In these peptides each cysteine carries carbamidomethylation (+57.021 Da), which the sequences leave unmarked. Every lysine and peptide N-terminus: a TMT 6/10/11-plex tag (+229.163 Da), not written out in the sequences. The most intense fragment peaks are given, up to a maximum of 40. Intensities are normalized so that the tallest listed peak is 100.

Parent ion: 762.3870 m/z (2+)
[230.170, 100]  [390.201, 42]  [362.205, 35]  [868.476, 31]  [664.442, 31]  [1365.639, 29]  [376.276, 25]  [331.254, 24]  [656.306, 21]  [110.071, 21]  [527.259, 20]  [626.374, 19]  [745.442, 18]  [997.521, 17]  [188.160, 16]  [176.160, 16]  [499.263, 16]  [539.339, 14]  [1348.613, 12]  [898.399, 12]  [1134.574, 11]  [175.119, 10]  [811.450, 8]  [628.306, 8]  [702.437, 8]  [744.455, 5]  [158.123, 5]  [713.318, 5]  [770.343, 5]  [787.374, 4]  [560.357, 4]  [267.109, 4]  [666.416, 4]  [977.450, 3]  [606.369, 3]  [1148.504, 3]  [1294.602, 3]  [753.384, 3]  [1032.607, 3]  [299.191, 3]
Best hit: CHEGGQSYK [near certain]
Cleavages seen: 8 of 8
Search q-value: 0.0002
From protein: Fibronectin (FN1, P02751)
Neutral mass: 1522.759 Da
Residues whose order the peaks leave open: none
Assigned peaks: 110.071 Imm-H | 230.170 tag ion | 267.109 internal-HE | 362.205 a1 | 376.276 y1 | 390.201 b1 | 499.263 y7(2+) | 527.259 b2 | 539.339 y2 | 626.374 y3 | 628.306 a3 | 656.306 b3 | 713.318 b4 | 753.384 precursor-H2O(2+) | 770.343 b5 | 811.450 y5 | 868.476 y6 | 898.399 b6 | 997.521 y7 | 1134.574 y8 | 1148.504 b8

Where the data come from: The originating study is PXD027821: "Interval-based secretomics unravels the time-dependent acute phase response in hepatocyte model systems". Material from Homo sapiens was analysed. Recorded for this sample: material: secretome (cell culture supernatant). Cleavage enzyme: trypsin. The instrument in this experiment was Q Exactive.